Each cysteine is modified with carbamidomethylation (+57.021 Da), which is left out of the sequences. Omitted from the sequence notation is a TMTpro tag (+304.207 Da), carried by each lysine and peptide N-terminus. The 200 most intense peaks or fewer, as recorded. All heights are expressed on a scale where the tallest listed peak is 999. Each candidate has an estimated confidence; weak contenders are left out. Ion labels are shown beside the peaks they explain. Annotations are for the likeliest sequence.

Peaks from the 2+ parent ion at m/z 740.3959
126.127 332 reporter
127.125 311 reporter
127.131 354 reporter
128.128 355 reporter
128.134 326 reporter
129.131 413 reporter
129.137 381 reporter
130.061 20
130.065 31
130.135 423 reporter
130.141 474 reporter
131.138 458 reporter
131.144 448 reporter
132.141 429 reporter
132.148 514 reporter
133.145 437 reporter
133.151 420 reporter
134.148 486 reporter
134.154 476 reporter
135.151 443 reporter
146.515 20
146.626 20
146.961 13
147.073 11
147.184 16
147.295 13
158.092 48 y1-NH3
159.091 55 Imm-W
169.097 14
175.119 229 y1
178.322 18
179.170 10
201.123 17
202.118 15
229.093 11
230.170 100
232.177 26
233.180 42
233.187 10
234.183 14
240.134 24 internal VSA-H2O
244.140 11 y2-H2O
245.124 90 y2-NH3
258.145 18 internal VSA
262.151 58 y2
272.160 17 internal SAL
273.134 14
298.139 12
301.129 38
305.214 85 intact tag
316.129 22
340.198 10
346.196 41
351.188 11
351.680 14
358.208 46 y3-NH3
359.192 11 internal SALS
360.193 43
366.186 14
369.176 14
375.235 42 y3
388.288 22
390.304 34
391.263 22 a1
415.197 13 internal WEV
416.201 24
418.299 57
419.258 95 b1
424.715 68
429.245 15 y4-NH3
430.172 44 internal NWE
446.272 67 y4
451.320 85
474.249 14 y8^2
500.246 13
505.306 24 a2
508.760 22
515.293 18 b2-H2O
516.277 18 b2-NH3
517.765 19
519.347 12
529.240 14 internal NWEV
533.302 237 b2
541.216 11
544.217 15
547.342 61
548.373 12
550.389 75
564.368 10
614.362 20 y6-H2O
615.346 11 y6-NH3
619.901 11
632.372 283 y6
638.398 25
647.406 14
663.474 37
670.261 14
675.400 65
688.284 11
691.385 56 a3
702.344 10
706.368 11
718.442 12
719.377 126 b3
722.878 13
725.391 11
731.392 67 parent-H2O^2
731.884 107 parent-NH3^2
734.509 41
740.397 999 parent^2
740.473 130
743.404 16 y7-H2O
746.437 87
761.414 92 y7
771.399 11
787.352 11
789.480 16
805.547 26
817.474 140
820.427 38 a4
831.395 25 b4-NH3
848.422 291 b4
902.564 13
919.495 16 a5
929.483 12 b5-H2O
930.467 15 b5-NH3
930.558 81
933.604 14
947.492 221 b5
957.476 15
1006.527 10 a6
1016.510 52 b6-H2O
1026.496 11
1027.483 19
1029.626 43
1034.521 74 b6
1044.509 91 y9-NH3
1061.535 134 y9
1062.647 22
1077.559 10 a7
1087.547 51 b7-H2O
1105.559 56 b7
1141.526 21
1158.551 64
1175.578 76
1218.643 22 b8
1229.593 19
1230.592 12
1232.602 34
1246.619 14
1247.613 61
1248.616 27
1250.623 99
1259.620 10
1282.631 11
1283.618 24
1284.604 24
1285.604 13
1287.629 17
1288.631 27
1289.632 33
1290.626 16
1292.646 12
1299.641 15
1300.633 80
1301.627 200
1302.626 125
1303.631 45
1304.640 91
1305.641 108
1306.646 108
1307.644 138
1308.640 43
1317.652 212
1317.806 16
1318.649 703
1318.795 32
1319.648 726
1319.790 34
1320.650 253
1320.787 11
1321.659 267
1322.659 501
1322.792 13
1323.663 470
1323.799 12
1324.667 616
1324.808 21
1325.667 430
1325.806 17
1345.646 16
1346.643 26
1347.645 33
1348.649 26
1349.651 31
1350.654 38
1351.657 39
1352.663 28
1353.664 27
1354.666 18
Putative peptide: NNWEVSALSR (very strong, 99%)
Modifications: only the fixed ones; Formula: C58[13C]7H103N17[15N]2O20; Mass error: -2.0 ppm; Intensity explained: 58%; Bonds covered: 9 of 9; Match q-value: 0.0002; Protein match: DNA-dependent protein kinase catalytic subunit (PRKDC, P78527); Taxon: Homo sapiens; Observed mass: 1478.777 Da
Likely interfering peptide: LEQAAIVK (2+, m/z 740.47): y1 451.320, b2 547.342, y2 550.389, y3 663.474, b3 675.400, y4 734.509, b4 746.437, y5 805.547, b5 817.474, b6 930.558, y6 933.604, b7 1029.626, y7 1062.647

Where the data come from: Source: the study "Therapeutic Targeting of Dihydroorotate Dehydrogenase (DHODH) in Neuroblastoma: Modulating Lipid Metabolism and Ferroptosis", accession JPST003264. Derived from Homo sapiens. Sample details: strain: SK-N-BE(2)C; material: cells; medium: DMEM with 10% fetal bovine serum; mixed conditions: Regorafenib vs DMSO vehicle, DHODH shRNA knockdown vs LacZ control; fraction: fraction 7. For digestion, trypsin was used. Peptides were fragmented with HCD and the spectra were recorded on Orbitrap Fusion Lumos.